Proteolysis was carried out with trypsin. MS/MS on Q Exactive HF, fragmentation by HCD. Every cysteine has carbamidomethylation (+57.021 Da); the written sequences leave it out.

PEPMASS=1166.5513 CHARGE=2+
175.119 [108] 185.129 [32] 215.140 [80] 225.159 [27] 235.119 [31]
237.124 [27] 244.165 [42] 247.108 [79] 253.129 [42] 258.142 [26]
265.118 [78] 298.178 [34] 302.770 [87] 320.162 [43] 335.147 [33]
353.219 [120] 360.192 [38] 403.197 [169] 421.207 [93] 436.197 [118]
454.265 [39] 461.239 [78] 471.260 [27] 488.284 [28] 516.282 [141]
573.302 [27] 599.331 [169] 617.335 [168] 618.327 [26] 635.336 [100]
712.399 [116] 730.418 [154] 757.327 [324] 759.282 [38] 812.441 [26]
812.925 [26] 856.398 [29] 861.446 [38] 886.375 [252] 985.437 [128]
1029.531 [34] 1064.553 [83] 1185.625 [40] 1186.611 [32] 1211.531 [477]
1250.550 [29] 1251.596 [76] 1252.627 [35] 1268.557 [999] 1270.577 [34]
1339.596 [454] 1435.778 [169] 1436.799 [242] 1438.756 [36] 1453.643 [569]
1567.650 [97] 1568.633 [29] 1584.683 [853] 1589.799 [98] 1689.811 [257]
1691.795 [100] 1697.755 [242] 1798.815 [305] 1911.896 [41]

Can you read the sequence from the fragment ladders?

For precursor m/z 1166.5513 and charge 2+: neutral mass 2331.088 Da.

y ladder (C-terminus first), start = water + proton (19.018):
y1 175.119: +156.101 = R
y2 335.147: +160.028 = C(+57.02)
y3 436.197: +101.050 = T
y(n) 757.327: +321.130 = an open gap
y(n) 886.375: +129.048 = E
y(n) 985.437: +99.062 = V
y(n) 1211.531: +226.094 = perhaps E + P (order unknown)
y(n) 1268.557: +57.026 = G
y(n) 1339.596: +71.039 = A
y(n) 1453.643: +114.047 = N
y(n) 1584.683: +131.040 = M
y(n) 1697.755: +113.072 = L/I
y(n) 1798.815: +101.060 = T
y(n) 1911.896: +113.081 = L/I
Interval from the last y ion to the full peptide (MH+): 420.20 = an open gap

The b ladder begins at 1.007 (a proton) and is read from the N-terminus:
b(n) 320.162: +319.155 = perhaps R + Y (order unknown)
b(n) 421.207: +101.045 = T
b(n) 635.336: +214.129 = perhaps L/I + T (order unknown)
b(n) 1064.553: +429.217 = an open gap

These singly charged ions give only part of the sequence: <gap 319.155>TLTLMNAG<gap 226.094>VE<gap 321.130>TCR. L is written for L/I.

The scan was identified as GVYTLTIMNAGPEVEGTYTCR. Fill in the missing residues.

The gap of 319.155 is GVY, calculated 319.153.
The gap of 226.094 is PE, calculated 226.095.
The gap of 321.130 is GTY, calculated 321.132.
The peptide's calculated mass is 2331.088 Da.

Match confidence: 0.99
Marked peaks: 175.119 (y1), 215.140 (int. TL), 237.124 (int. YT-CO), 247.108 (int. YT-H2O), 265.118 (int. YT), 320.162 (b3), 335.147 (y2), 403.197 (b4-H2O), 421.207 (b4), 436.197 (y3), 516.282 (b5-H2O), 617.335 (b6-H2O), 635.336 (b6), 730.418 (b7-H2O), 757.327 (y6), 861.446 (b8-H2O), 886.375 (y7), 985.437 (y8), 1064.553 (b10), 1211.531 (y10), 1250.550 (y11-H2O), 1268.557 (y11), 1339.596 (y12), 1453.643 (y13), 1567.650 (y14-NH3), 1584.683 (y14), 1697.755 (y15), 1798.815 (y16), 1911.896 (y17)